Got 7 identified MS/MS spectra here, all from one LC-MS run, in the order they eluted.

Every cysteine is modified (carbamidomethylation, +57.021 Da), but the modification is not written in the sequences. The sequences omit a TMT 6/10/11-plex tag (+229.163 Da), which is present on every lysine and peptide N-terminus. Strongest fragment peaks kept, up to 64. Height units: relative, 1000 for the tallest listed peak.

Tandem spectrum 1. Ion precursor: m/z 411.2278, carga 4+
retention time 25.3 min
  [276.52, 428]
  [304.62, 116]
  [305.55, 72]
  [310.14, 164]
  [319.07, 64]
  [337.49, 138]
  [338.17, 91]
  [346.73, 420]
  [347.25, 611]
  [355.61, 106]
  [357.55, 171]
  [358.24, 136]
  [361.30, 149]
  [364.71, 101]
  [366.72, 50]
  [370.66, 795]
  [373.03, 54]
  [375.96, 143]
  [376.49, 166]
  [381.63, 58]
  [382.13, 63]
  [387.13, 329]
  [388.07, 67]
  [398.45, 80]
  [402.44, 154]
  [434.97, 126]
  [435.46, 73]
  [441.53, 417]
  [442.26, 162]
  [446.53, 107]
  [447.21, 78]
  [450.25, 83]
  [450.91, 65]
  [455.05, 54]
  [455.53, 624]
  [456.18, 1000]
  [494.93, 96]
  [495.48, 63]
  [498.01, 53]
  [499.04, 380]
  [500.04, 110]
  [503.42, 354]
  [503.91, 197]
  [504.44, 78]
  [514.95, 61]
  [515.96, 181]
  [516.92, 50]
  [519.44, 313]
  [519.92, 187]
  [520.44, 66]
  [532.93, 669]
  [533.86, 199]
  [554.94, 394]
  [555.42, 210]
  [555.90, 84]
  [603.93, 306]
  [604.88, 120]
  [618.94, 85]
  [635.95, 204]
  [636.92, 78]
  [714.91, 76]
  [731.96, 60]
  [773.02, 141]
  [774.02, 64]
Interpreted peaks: 532.93 (y4) | 603.93 (y5 +A) | 731.96 (y6 +Q) | 434.97 (y7^2 +H) | 503.42 (y8^2 +H) | 499.04 (b3 +VLG) | 635.95 (b4 +H) | 773.02 (b5 +H) | 387.13 (b5^2) | 455.53 (b6^2 +H) | 519.44 (b7^2 +Q) | 346.73 (b7^3) | 554.94 (b8^2 +A) | 370.66 (b8^3) | 514.95 (y4-H2O) | 515.96 (y4-NH3) | 446.53 (b6-H2O^2) | 500.04 (b3 M+1) | 516.92 (y4-NH3 M+1) | 533.86 (y4 M+1) | 604.88 (y5 M+1) | 636.92 (b4 M+1) | 774.02 (b5 M+1)
Best candidate: VLGHHHQAQETR [85%] or none of these [15%]
Elemental formula: C67[13C]4H113N24[15N]O20 | Monoisotopic mass: 1640.8698 Da | Precursor error: +7.5 ppm | Order not shown by the fragments: V1-G3, Q9-R12

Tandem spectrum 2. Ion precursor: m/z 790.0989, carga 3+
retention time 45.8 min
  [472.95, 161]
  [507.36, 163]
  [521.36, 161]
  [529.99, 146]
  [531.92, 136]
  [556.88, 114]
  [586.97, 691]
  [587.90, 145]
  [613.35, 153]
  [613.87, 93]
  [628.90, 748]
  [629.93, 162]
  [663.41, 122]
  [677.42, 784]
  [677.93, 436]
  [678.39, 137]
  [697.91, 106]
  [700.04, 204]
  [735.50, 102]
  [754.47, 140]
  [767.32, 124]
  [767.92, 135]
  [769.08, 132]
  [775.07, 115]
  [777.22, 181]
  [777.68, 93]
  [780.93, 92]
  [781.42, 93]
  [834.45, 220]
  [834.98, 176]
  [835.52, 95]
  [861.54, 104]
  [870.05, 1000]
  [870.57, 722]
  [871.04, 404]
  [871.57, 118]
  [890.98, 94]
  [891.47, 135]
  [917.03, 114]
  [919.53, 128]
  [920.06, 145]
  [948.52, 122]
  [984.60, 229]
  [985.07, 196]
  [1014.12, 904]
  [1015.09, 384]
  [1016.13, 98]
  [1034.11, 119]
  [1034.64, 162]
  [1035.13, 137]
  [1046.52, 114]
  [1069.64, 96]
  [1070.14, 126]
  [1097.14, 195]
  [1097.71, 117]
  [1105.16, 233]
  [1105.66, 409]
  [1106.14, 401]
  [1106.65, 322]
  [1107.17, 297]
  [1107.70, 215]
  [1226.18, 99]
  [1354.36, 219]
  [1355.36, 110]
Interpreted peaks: 472.95 (y2 +PK) | 529.99 (y3 +G) | 586.97 (y4 +G) | 700.04 (y5 +I) | 917.03 (y7 +GC) | 1014.12 (y8 +P) | 663.41 (y11^2 +AIQ) | 870.05 (y14^2 +RQE) | 984.60 (y17^2 +GGD) | 1034.11 (y18^2 +V) | 628.90 (b5) | 556.88 (b9^2) | 1226.18 (b10 +I) | 613.87 (b10^2) | 1354.36 (b11 +Q) | 677.42 (b11^2) | 754.47 (b13^2 +PG) | 834.45 (b14^2 +C) | 891.47 (b15^2 +I) | 948.52 (b17^2 +GG) | 587.90 (y4 M+1) | 629.93 (b5 M+1) | 1015.09 (y8 M+1) | 1355.36 (b11 M+1)
Best candidate: AVGGDRQEAIQPGCIGGPK [99%]
Elemental formula: C95[13C]8H172N28[15N]2O31S | Monoisotopic mass: 2367.2735 Da | Precursor error: +0.6 ppm | Order not shown by the fragments: G3-D5, R6-E8, P18-K19

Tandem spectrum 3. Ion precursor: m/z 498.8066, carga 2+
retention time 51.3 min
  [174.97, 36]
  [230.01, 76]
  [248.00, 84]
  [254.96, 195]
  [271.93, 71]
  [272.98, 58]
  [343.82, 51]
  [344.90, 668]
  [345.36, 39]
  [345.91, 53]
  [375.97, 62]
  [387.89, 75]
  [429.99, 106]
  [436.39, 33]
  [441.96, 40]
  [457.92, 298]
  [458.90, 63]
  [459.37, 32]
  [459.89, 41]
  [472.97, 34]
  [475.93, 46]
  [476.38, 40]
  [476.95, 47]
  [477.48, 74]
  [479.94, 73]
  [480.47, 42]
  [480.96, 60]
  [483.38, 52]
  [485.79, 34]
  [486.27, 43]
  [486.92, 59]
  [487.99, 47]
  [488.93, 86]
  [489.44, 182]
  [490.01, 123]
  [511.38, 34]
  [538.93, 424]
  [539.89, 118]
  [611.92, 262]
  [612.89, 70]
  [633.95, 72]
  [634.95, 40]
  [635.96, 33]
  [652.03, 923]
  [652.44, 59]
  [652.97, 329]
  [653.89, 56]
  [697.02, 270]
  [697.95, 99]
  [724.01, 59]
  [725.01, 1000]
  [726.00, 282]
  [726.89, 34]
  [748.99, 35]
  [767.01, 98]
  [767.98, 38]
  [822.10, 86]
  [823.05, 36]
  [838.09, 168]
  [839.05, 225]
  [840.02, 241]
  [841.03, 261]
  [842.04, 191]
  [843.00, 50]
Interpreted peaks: 271.93 (y2 +PR) | 441.96 (y4 +GL) | 538.93 (y5 +P) | 652.03 (y6 +L) | 344.90 (b1 +D) | 457.92 (b2 +L) | 611.92 (b4 +PG) | 725.01 (b5 +L) | 822.10 (b6 +P) | 429.99 (a2) | 489.44 (precursor-H2O^2) | 458.90 (b2 M+1) | 539.89 (y5 M+1) | 612.89 (b4 M+1) | 726.00 (b5 M+1) | 823.05 (b6 M+1)
Best candidate: DLPGLPR [90%]
Elemental formula: C42[13C]4H78N11[15N]O12 | Monoisotopic mass: 995.5967 Da | Precursor error: +2.0 ppm | Order not shown by the fragments: none

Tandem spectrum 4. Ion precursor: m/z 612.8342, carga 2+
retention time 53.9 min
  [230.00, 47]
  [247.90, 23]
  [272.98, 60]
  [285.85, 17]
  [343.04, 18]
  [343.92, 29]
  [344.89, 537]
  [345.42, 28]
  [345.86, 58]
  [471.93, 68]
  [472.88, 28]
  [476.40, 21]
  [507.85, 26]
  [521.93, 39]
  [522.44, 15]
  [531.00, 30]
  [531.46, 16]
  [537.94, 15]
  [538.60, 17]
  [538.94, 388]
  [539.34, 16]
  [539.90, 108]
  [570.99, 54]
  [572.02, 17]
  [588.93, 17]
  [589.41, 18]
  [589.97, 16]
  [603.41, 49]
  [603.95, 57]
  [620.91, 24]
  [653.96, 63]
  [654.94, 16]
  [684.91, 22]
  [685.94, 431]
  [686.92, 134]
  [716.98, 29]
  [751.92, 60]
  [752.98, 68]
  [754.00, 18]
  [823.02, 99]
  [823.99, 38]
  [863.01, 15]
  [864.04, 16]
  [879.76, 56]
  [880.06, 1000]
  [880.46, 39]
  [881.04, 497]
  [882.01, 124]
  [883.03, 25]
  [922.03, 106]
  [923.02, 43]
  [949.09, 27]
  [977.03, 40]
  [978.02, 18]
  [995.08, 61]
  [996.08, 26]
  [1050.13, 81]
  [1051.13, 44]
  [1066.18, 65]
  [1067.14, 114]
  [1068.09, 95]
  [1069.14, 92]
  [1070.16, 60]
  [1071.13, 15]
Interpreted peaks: 716.98 (y6) | 880.06 (y7 +Y) | 344.89 (b1 +D) | 507.85 (b2 +Y) | 620.91 (b3 +L) | 751.92 (b4 +M) | 823.02 (b5 +A) | 922.03 (b6 +V) | 1050.13 (b7 +Q) | 823.99 (b5 M+1) | 923.02 (b6 M+1) | 1051.13 (b7 M+1)
Best candidate: DYLMAVQR [90%]
Elemental formula: C51[13C]4H90N13[15N]O15S | Monoisotopic mass: 1223.6535 Da | Precursor error: +0.3 ppm | Order not shown by the fragments: none

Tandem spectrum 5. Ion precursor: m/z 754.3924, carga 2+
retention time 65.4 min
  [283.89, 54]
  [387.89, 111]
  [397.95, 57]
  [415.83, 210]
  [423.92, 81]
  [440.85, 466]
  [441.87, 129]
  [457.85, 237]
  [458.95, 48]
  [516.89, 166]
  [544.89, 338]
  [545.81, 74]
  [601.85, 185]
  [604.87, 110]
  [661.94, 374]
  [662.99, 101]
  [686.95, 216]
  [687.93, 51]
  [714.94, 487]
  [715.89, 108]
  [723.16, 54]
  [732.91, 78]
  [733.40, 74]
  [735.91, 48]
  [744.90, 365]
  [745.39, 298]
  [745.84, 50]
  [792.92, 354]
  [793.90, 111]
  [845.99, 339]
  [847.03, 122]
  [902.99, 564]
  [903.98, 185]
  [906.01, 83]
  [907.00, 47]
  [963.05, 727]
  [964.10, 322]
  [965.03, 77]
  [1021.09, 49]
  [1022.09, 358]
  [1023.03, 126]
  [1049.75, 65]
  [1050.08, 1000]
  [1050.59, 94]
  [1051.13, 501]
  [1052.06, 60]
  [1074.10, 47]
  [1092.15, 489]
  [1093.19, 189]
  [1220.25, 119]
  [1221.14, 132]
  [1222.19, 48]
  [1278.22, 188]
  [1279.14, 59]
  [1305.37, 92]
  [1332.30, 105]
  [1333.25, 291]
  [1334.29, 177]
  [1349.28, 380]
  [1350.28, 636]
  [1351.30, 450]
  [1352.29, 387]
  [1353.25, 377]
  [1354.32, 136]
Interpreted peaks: 457.85 (y4) | 604.87 (y5 +F) | 661.94 (y6 +G) | 792.92 (y7 +M) | 906.01 (y8 +I) | 963.05 (y9 +G) | 1092.15 (y10 +E) | 1221.14 (y11 +E) | 415.83 (b2 +GE) | 544.89 (b3 +E) | 601.85 (b4 +G) | 714.94 (b5 +I) | 845.99 (b6 +M) | 902.99 (b7 +G) | 1050.08 (b8 +F) | 1220.25 (b10 +P[+15.9949]G) | 1333.25 (b11 +L) | 440.85 (y4-NH3) | 1074.10 (y10-H2O) | 397.95 (b2-H2O) | 387.89 (a2) | 516.89 (a3) | 686.95 (a5) | 744.90 (precursor-H2O^2) | 441.87 (y4-NH3 M+1) | 458.95 (y4 M+1) | 545.81 (b3 M+1) | 662.99 (y6 M+1) | 715.89 (b5 M+1) | 793.90 (y7 M+1) | 847.03 (b6 M+1) | 903.98 (b7 M+1) | 907.00 (y8 M+1) | 964.10 (y9 M+1) | 1093.19 (y10 M+1) | 1222.19 (y11 M+1) | 1334.29 (b11 M+1)
Best candidate: GEEGIMGFP[+15.9949]GLR [95%]
Elemental formula: C63[13C]4H107N16[15N]O20S | Monoisotopic mass: 1506.7704 Da | Precursor error: -0.1 ppm | Order not shown by the fragments: P9-G10

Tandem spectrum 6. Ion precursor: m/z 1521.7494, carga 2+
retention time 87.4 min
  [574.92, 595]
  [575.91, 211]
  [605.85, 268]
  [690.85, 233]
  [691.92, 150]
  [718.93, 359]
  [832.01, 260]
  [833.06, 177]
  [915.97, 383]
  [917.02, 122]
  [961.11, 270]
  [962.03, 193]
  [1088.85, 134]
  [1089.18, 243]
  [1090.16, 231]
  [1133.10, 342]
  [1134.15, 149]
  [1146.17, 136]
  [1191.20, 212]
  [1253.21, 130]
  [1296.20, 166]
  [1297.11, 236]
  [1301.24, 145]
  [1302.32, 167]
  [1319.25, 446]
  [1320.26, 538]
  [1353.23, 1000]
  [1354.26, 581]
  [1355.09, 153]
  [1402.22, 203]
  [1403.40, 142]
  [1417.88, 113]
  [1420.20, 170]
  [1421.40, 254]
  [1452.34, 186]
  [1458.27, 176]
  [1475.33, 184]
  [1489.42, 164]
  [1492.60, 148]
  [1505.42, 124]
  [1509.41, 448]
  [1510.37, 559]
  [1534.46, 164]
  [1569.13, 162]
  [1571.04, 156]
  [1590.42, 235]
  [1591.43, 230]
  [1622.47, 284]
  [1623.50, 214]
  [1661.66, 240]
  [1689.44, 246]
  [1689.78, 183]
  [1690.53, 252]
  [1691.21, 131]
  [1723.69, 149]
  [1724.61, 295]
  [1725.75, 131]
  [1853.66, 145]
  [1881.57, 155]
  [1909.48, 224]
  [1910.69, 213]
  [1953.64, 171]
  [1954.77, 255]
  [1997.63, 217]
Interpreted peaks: 574.92 (y5) | 1133.10 (y10) | 1296.20 (y11 +Y) | 1353.23 (y12 +G) | 1452.34 (y13 +V) | 1509.41 (y14 +G) | 1622.47 (y15 +L) | 1723.69 (y16 +T) | 1953.64 (y18 +TE) | 605.85 (b3 +DFN) | 718.93 (b4 +L) | 832.01 (b5 +L) | 961.11 (b6 +E) | 1089.18 (b7 +Q) | 1319.25 (b9 +TE) | 1590.42 (b12 +TLG) | 1689.44 (b13 +V) | 1909.48 (b15 +GY) | 1301.24 (b9-H2O) | 1302.32 (b9-NH3) | 1402.22 (b10-H2O) | 1505.42 (a11) | 575.91 (y5 M+1) | 833.06 (b5 M+1) | 962.03 (b6 M+1) | 1134.15 (y10 M+1) | 1354.26 (y12 M+1) | 1591.43 (b12 M+1) | 1623.50 (y15 M+1)
Best candidate: DFNLLEQTETLGVGYGCPEDSLISR [99%]
Elemental formula: C129[13C]4H209N32[15N]O46S | Monoisotopic mass: 3041.4855 Da | Precursor error: -0.4 ppm | Order not shown by the fragments: D1-N3, T8-E9, G16-D20, S21-R25

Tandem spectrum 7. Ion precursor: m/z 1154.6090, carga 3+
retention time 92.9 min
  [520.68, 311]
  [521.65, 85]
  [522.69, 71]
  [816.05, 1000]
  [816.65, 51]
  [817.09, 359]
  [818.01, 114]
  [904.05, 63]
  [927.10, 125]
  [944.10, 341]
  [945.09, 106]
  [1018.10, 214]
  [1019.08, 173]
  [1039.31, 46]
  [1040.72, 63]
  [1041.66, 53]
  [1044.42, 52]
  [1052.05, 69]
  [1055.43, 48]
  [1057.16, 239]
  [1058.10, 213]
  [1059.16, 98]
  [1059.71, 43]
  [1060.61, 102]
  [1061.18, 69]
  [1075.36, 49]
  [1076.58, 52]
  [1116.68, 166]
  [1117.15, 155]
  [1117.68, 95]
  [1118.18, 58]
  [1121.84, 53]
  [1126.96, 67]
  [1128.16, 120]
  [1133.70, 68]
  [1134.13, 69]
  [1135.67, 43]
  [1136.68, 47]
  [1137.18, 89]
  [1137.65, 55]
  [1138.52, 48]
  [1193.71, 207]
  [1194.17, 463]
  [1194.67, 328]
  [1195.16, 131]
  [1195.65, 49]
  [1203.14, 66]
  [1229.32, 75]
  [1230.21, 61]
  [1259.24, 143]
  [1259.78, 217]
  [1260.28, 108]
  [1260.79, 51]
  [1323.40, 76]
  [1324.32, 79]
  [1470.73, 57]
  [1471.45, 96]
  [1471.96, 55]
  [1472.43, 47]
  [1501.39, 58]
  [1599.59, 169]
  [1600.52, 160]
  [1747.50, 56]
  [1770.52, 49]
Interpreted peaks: 816.05 (y5) | 944.10 (y6 +Q) | 1057.16 (y7 +L) | 1128.16 (y8 +A) | 1229.32 (y9 +T) | 1471.45 (y11 +EI) | 1501.39 (y25^2) | 904.05 (b6) | 1018.10 (b7 +N) | 1599.59 (b13) | 1060.61 (b17^2) | 1116.68 (b18^2 +I) | 1259.78 (b21^2 +TAL) | 927.10 (y6-NH3) | 1039.31 (y7-H2O) | 1324.32 (y10-H2O) | 1194.17 (b20-H2O^2) | 945.09 (y6 M+1) | 1019.08 (b7 M+1) | 1230.21 (y9 M+1) | 1600.52 (b13 M+1)
Best candidate: ETPFLSNPGTNLVFEDEITALQPEVDK [90%]
Elemental formula: C150[13C]8H247N33[15N]2O51 | Monoisotopic mass: 3460.8019 Da | Precursor error: +0.9 ppm | Order not shown by the fragments: E1-T2, P3-S6, P8-V13, F14-D16, P23-K27

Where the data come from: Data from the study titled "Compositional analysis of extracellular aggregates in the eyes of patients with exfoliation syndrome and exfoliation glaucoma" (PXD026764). Source species: Homo sapiens. Lens capsule and aqueous humor from cataract surgery patients with exfoliation syndrome or exfoliation glaucoma were compared with cataract controls using TMT proteomics. The aim was to define the composition of exfoliation material and find biomarkers. Sample conditions: material: lens capsule; fraction: 23% acetonitrile elution step. enzyme=trypsin. The instrument in this experiment was Orbitrap Fusion; ions were fragmented by CID. Fragments were measured at unit resolution, so match them within 0.5 m/z.